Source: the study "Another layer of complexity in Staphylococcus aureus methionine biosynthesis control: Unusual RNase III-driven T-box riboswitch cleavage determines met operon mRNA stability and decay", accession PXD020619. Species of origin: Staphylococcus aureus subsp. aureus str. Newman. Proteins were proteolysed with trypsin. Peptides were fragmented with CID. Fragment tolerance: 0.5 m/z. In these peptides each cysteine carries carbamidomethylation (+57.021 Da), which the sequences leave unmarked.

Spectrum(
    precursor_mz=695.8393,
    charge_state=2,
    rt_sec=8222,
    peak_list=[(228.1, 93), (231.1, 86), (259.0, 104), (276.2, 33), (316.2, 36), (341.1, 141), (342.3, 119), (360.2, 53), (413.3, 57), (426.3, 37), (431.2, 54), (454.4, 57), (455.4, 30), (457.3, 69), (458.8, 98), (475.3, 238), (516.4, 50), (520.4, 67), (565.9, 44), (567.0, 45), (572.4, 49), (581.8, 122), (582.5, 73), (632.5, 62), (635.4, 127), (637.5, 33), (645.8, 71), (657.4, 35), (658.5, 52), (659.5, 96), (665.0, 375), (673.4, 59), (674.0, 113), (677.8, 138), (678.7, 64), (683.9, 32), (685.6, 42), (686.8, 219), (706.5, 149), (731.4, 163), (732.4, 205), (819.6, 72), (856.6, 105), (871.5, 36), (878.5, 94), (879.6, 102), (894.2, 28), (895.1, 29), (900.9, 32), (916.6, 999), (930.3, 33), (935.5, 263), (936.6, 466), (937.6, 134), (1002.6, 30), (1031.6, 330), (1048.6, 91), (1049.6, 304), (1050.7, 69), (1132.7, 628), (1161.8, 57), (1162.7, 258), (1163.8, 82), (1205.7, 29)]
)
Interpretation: [Delta:H(2)C(2)]-TMTDPIADMLTR
Est. probability: 80%
Neutral mass: 1389.664 Da
Peak assignments: 231.1 a2 | 276.2 y2 | 360.2 b3 | 457.3 b4-H2O | 458.8 y8^2 | 475.3 b4 | 516.4 y9^2 | 520.4 y4 | 567.0 y10^2 | 572.4 b5 | 632.5 y11^2 | 635.4 y5 | 657.4 a6 | 686.8 p-H2O^2 | 706.5 y6 | 819.6 y7 | 871.5 b8 | 916.6 y8 | 1002.6 b9 | 1031.6 y9 | 1132.7 y10